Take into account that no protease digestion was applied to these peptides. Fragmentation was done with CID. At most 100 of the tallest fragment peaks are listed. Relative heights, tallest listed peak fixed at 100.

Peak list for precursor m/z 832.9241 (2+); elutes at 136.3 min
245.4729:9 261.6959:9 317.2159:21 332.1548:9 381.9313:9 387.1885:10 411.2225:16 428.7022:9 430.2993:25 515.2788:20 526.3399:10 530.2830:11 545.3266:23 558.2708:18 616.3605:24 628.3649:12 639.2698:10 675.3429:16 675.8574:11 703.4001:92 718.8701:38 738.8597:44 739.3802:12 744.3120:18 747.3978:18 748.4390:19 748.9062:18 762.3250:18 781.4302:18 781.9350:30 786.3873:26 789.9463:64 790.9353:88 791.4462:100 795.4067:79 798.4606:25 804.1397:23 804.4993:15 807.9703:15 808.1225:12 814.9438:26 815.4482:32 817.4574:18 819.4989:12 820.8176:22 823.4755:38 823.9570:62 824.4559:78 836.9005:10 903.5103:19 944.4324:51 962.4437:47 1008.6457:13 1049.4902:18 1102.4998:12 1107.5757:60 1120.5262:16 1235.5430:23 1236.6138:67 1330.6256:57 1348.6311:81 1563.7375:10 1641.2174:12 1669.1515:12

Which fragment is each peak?
  317.2159 y3 +KLG
  430.2993 y4 +L
  545.3266 y5 +D
  616.3605 y6 +A
  703.4001 y7 +S
  903.5103 y9 +SI
  1107.5757 y11 +GM(+15.99)
  1236.6138 y12 +E
  675.3429 y13^2 +I
  718.8701 y14^2 +S
  558.2708 b5
  762.3250 b7 +GM(+15.99)
  962.4437 b9 +SI
  1049.4902 b10 +S
  1120.5262 b11 +A
  1235.5430 b12 +D
  1348.6311 b13 +L
  738.8597 b14^2 +K
  795.4067 b15^2 +L
  798.4606 y8-H2O
  411.2225 b4-H2O
  744.3120 b7-H2O
  944.4324 b9-H2O
  1102.4998 b11-H2O
  1330.6256 b13-H2O
  786.3873 b15-H2O^2
  530.2830 a5
  387.1885 SIEG internal

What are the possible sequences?
DLSIEGM(+15.99)SISADLKLG (prob. 0.99)

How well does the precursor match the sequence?
Compared with the calculated m/z (832.9242), the error amounts to -0.1 ppm.

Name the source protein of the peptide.
Bactericidal permeability-increasing protein (BPI, P17213), residues 136 to 151.

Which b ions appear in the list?
b5, b7, b9, b10, b11, b12, b13, b14 and b15.

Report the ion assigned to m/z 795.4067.
The peak at m/z 795.4067 belongs to b15^2, i.e. the first 15 residues (DLSIEGMSISADLKL), charge 2+.